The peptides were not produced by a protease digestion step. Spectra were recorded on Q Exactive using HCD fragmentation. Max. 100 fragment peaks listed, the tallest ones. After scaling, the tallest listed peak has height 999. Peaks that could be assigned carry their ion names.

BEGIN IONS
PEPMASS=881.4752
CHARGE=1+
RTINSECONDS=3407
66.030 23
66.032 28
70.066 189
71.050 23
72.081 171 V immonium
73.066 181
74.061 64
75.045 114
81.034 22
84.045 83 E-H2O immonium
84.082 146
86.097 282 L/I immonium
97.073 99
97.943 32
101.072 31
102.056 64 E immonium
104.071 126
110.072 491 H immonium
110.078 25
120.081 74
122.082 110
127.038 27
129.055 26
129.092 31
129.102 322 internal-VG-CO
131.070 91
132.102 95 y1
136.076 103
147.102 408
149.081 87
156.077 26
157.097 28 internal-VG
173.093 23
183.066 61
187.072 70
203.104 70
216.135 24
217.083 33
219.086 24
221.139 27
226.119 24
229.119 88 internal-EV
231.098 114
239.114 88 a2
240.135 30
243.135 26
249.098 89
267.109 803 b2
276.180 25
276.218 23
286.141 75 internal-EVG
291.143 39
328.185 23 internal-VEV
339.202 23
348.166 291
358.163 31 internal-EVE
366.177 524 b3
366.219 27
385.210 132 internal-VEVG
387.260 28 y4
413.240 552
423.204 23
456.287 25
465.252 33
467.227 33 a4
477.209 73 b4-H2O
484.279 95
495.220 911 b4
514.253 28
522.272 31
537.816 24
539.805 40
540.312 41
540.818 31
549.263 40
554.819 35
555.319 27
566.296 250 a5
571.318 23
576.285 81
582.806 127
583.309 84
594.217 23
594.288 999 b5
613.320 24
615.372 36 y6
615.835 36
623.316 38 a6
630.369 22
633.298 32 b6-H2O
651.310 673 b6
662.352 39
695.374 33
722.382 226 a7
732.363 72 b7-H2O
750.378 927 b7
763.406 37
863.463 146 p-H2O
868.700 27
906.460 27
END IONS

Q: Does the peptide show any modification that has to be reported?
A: No, there is none to report.

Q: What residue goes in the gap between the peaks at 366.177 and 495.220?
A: A gap of 129.043 fits glutamate (E), residue mass 129.043.

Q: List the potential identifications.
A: HEVEVGVL, probability 99%

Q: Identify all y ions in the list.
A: y1, y4 and y6.

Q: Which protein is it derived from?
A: Protein ELYS (AHCTF1, Q8WYP5), residues 1490 to 1497.